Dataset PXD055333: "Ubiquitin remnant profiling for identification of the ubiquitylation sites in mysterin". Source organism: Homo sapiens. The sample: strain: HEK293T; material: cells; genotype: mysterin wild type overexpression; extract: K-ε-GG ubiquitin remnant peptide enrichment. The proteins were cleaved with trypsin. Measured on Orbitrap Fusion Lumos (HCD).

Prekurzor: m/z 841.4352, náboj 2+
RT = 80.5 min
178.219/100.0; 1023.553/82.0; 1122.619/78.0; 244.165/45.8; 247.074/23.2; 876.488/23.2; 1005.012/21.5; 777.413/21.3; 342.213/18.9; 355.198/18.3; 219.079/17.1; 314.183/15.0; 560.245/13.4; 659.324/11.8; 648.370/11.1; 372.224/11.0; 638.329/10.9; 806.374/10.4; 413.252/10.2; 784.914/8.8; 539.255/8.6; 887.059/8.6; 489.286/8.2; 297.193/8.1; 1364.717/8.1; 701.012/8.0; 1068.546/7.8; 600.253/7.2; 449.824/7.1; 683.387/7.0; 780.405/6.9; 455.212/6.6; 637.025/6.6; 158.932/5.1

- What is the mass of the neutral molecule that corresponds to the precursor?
  1680.856 Da, obtained as 2 × (m/z − 1.00728).

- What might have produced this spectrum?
  DMAK(gg)VFVEYIQPK
Assignment confidence: confident

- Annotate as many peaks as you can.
  1023.553 is y8 | 1122.619 is y9 | 244.165 is y2 | 247.074 is b2 | 876.488 is y7 | 777.413 is y6 | 342.213 is internal K(gg)V | 355.198 is y3-NH3 | 219.079 is a2 | 314.183 is internal AK(gg) | 560.245 is b4 | 659.324 is b5 | 648.370 is y5 | 372.224 is y3 | 806.374 is b6 | 413.252 is internal AK(gg)V

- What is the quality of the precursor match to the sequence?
  The calculated value is m/z 841.4345, and the resulting error is +0.8 ppm.

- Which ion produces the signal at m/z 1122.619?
  It is y9 at m/z 1122.619: the last 9 residues (VFVEYIQPK), charge 1+.

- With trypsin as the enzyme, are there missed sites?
  No missed sites.

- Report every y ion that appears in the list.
  y2, y3, y5, y6, y7, y8 and y9.